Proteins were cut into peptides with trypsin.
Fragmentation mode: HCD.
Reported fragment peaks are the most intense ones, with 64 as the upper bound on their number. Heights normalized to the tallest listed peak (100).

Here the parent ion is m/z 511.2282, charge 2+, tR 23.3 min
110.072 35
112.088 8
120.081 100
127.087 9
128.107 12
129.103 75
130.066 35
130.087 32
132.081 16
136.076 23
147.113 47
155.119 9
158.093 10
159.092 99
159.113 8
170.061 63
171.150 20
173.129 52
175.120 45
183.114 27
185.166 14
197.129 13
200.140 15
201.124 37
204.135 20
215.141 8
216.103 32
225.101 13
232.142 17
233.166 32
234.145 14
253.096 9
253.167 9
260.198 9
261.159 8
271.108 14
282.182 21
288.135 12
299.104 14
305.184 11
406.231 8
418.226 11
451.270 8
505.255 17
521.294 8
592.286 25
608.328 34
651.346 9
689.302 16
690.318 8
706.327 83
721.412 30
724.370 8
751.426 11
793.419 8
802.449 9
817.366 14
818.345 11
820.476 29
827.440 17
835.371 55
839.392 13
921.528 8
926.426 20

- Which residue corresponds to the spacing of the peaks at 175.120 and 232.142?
  Spacing 57.022 -> glycine (G), residue mass 57.021.

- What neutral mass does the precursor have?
  1020.442 Da = 2 × (m/z − 1.00728).

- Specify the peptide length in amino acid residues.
  It contains 8 residues.

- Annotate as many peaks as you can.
  112.088: imm(R-NH3)
158.093: y1-NH3
159.092: imm(W)
175.120: y1
232.142: y2
288.135: a2
418.226: y3
505.255: y4
592.286: y5
689.302: y6-NH3
706.327: y6
817.366: y7-H2O
818.345: y7-NH3
835.371: y7

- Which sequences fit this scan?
  WENSSWGR
Probability: 99%
Next best: none close
Probable co-eluting peptide: VTVISTSVSK, 2+, precursor 510.80. Ions: y1 147.113, b2 201.124, y2 234.145, y5 521.294, y6 608.328, y7 721.412, y9 921.528